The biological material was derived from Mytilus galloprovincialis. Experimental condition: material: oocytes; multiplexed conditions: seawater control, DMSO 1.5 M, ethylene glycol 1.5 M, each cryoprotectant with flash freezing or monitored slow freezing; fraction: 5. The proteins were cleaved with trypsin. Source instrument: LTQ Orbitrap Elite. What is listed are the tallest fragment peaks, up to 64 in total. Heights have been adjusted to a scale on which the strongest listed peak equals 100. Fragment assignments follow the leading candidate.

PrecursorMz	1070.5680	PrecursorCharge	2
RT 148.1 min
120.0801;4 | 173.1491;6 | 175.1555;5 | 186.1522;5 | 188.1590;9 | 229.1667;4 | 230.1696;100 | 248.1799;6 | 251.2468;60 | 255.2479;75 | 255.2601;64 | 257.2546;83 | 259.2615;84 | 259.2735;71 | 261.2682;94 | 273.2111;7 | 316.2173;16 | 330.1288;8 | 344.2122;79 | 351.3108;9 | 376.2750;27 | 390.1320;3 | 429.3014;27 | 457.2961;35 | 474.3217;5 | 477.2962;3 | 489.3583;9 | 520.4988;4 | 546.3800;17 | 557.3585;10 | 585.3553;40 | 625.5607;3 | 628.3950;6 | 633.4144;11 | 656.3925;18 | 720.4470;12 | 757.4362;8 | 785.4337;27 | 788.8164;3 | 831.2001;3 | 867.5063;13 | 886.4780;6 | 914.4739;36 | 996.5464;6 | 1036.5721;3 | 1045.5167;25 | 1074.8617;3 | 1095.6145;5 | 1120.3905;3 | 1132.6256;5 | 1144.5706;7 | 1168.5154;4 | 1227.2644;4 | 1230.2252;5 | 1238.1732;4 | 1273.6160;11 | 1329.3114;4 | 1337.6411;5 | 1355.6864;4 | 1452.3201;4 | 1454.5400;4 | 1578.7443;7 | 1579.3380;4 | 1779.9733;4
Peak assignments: 120.08 -> Imm-F; 230.17 -> intact tag; 316.22 -> a1; 330.13 -> int. AEE; 344.21 -> b1; 376.28 -> y1; 390.13 -> int. EEM; 429.30 -> a2; 457.30 -> b2; 489.36 -> y2; 546.38 -> y3; 557.36 -> a3; 585.36 -> b3; 628.40 -> a4; 633.41 -> y4; 656.39 -> b4; 720.45 -> y5; 757.44 -> a5; 785.43 -> b5; 867.51 -> y6; 886.48 -> a6; 914.47 -> b6; 996.55 -> y7; 1045.52 -> b7; 1095.61 -> y8; 1144.57 -> b8; 1273.62 -> b9
Top hit: [TMT6plex]-NIQAEEMVEFSSGLK[TMT6plex]
Estimated confidence: 99%
Could also be: none
Modified residues: a TMT 6/10/11-plex tag on the N-terminus and a TMT 6/10/11-plex tag on K15; Calculated mass: 2139.1288 Da; Intensity explained: 46%; Bonds covered: 14 of 14; From protein: ATP synthase subunit alpha (MGAL_10B056553, A0A8B6CRC1); Protein positions: 87-101; Species: Mytilus galloprovincialis; Stretches of unproven order: none